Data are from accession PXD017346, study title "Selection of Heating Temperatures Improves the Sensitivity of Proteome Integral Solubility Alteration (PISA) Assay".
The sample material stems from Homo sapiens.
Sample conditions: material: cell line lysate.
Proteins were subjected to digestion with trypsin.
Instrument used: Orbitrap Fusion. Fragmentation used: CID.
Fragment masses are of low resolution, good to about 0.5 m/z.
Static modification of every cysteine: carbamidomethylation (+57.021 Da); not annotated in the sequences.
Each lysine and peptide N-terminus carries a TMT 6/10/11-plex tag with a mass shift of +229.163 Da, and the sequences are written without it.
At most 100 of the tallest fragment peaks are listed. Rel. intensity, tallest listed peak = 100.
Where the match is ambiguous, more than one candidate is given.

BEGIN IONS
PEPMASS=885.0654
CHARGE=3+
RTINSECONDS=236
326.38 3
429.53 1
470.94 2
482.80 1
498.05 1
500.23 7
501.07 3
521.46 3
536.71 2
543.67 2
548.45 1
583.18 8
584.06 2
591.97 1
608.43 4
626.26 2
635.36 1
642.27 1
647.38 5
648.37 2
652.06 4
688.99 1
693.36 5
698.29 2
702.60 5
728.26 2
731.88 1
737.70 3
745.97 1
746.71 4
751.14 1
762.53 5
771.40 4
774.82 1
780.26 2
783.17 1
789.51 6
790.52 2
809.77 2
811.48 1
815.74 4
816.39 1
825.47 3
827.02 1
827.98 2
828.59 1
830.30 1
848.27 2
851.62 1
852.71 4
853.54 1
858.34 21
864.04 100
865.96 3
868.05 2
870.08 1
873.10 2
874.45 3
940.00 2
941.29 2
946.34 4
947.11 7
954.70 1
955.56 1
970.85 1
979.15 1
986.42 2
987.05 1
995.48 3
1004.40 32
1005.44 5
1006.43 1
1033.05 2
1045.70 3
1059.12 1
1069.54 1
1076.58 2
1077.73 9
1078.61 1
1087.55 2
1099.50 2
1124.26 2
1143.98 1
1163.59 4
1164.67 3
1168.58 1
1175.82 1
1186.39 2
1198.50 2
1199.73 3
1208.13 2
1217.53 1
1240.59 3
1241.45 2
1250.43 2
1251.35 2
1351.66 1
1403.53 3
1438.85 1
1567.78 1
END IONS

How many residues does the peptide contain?
The peptide has 21 residues.

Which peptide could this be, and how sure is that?
DRNENEVESTSSANEDM(+15.99)PVER, probability 99%

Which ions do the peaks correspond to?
[(500.23, "y4"), (647.38, "y5"), (762.53, "y6"), (1076.58, "y9"), (1163.59, "y10"), (858.34, "b5"), (608.43, "b8++"), (652.06, "b9++"), (1403.53, "b10"), (702.60, "b10++"), (789.51, "b12++"), (1004.40, "b16++"), (1077.73, "b17++"), (874.45, "y7-NH3"), (693.36, "b10-H2O++"), (501.07, "y4 iso1"), (648.37, "y5 iso1"), (1164.67, "y10 iso1")]

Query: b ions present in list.
b5, b8, b9, b10, b12, b16 and b17.